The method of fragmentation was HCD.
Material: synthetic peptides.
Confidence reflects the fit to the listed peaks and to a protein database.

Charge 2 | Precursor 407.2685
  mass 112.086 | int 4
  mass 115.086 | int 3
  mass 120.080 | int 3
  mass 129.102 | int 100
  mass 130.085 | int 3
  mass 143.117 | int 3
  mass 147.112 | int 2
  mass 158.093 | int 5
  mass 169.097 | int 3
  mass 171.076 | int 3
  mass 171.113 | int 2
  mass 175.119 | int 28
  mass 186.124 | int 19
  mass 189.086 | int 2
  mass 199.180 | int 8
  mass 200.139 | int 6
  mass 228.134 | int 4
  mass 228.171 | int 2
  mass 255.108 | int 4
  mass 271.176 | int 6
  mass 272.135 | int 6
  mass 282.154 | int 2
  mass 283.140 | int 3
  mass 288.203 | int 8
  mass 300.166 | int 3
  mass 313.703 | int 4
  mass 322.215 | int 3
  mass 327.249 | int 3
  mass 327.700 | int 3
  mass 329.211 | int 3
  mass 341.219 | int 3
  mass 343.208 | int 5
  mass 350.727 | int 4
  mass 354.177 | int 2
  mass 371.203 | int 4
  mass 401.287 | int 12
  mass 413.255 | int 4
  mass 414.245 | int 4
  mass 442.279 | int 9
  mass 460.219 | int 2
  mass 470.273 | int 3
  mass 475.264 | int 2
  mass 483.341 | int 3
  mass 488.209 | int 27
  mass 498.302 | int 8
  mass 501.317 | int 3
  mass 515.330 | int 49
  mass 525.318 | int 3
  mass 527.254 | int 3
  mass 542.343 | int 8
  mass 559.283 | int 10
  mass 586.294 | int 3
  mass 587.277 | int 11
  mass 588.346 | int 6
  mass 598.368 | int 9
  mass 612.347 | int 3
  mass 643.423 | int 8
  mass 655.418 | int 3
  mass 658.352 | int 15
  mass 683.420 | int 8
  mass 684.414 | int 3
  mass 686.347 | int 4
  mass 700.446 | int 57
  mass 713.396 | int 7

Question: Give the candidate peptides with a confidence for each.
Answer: {"IGKNLLR": "99%"}

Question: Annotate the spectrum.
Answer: y6 700.45, y4 515.33, y1 175.12, y3 401.29, y5 643.42, y6-NH3 683.42, y2 288.20, y4-NH3 498.30, y2-NH3 271.18, y1-NH3 158.09, y6(2+) 350.73, b4 413.26, y5-NH3(2+) 313.70, R-NH3 immonium 112.09, y5(2+) 322.22, int(GKN) 300.17, a2 143.12, int(NLL) 341.22, b2 171.11

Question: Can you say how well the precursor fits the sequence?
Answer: The computed m/z is 407.2689; the error is therefore -1.0 ppm.

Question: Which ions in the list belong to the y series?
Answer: y1, y2, y3, y4, y5 and y6.